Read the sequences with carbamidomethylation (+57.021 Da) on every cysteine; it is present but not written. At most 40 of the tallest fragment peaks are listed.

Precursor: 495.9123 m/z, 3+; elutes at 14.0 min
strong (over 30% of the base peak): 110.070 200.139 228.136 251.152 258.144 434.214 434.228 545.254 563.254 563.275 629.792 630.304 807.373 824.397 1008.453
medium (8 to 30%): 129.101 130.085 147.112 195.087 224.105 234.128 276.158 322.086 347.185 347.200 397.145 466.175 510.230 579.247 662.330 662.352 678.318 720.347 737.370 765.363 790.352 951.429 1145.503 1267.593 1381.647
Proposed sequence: NIIHGSDSVESAEK
Confidence: confident
Error: +2.9 ppm | Intensity explained: 64% | Bond coverage: 11 of 13 | Order not shown by the fragments: N1-I2, S6-D7
Marked peaks: immonium H 110.070, y1-NH3 130.085, y1 147.112, a2 200.139, b2 228.136, internal IH 251.152, y2-H2O 258.144, y2 276.158, y3 347.200, y4 434.228, y5-H2O 545.254, y5 563.275, y12++ 629.792, y6 662.330, b7-NH3 720.347, b7 737.370, b8-NH3 807.373, b8 824.397, y9 951.429, y10 1008.453, y11 1145.503

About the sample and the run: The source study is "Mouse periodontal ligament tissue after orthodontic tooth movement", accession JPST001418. Sample species: Mus musculus. Recorded for this sample: strain: C57BL/6J; material: periodontal ligament, distal side (tension); treatment: orthodontic tooth movement (Ni-Ti coil spring, 25 gf); time: 14 days. Protease: trypsin. The spectra were recorded on TripleTOF 5600.